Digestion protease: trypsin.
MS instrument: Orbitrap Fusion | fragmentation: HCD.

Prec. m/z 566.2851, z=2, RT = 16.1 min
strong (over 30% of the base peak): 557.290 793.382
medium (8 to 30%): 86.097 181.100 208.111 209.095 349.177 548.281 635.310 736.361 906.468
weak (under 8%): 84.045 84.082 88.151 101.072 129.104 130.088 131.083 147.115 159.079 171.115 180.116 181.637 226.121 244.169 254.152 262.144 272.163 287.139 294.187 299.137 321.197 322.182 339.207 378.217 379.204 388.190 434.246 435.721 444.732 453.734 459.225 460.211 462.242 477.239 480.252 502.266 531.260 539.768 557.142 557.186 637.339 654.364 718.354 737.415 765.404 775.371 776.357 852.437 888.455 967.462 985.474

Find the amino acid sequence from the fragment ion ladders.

Since the precursor at m/z 566.2851 has charge 2+, its neutral mass is 1130.556 Da.

Starting from water plus a proton (19.018), the y series reads from the C-terminus:
y1 147.115: +128.097 = K
y2 262.144: +115.029 = D
y3 349.177: +87.033 = S
y4 477.239: +128.062 = Q
y5 548.281: +71.042 = A
y6 635.310: +87.029 = S
y7 736.361: +101.051 = T
y8 793.382: +57.021 = G
y9 906.468: +113.086 = L/I
Delta mass, final y ion to intact peptide (MH+): 225.09 = a gap that may be P + Q (this step gives no order)

b ladder (N-terminus first), start = proton (1.007):
b2 226.121: +225.114 = a gap that may be P + Q (this step gives no order)
b3 339.207: +113.086 = L/I
b ion 985.474: +646.267 = unidentified residues
MH+ - H2O - last b ion: 128.08 = K

So far the sequence reads [225.114]LGTSAQSDK, with masses in place of the unread parts. I and L are not distinguished.

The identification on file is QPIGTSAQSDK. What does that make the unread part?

- QP: calculated 225.111, observed 225.114
The peptide's calculated mass is 1130.557 Da.

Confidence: high, 99%
Labelled peaks: [(84.05, "imm(Q-NH3)"), (84.08, "imm(K-NH3)"), (86.10, "imm(L/I)"), (101.07, "a1"), (129.10, "y1-H2O"), (130.09, "y1-NH3"), (131.08, "int(GT-CO)"), (147.12, "y1"), (159.08, "int(GT)"), (171.12, "int(IG)"), (208.11, "b2-H2O"), (209.10, "b2-NH3"), (226.12, "b2"), (254.15, "int(IGT-H2O)"), (262.14, "y2"), (272.16, "int(IGT)"), (287.14, "int(SAQ)"), (321.20, "b3-H2O"), (322.18, "b3-NH3"), (339.21, "b3"), (349.18, "y3"), (378.22, "b4-H2O"), (379.20, "b4-NH3"), (388.19, "y8-H2O++"), (444.73, "y9-H2O++"), (453.73, "y9++"), (459.23, "y4-H2O"), (460.21, "y4-NH3"), (477.24, "y4"), (480.25, "b5-NH3"), (502.27, "y10++"), (548.28, "y5"), (557.29, "precursor-H2O++"), (635.31, "y6"), (637.34, "b7-H2O"), (718.35, "y7-H2O"), (736.36, "y7"), (765.40, "b8-H2O"), (775.37, "y8-H2O"), (776.36, "y8-NH3"), (793.38, "y8"), (852.44, "b9-H2O"), (888.46, "y9-H2O"), (906.47, "y9"), (967.46, "b10-H2O"), (985.47, "b10")]